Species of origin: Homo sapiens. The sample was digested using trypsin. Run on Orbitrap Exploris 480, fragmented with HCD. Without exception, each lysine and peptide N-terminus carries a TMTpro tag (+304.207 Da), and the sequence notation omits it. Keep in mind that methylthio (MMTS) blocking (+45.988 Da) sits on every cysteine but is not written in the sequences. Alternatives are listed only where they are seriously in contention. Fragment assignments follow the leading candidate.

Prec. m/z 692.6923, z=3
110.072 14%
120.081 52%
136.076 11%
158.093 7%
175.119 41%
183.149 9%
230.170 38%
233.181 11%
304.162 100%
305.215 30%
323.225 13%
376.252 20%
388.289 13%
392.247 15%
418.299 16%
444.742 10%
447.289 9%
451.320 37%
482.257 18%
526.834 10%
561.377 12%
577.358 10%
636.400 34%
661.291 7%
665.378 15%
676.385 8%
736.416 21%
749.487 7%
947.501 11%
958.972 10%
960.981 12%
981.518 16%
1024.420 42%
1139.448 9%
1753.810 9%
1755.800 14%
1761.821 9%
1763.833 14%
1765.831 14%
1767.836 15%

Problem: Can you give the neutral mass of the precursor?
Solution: Neutral mass: 2075.055 Da; formula: (m/z − 1.00728) × 3.

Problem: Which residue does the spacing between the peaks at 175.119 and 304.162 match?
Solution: The spacing comes out at 129.043. That corresponds to glutamate (E), residue mass 129.043.

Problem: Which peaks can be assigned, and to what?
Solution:
* 175.119 = y1
* 304.162 = y2
* 661.291 = y5
* 1024.420 = y8
* 1139.448 = y9
* 392.247 = b1
* 526.834 = b4++
* 577.358 = b5++
* 158.093 = y1-NH3
* 305.215 = whole tag

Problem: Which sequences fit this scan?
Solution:
1) SIKDTICNQDER: 99%

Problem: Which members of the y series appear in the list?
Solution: y1, y2, y5, y8 and y9.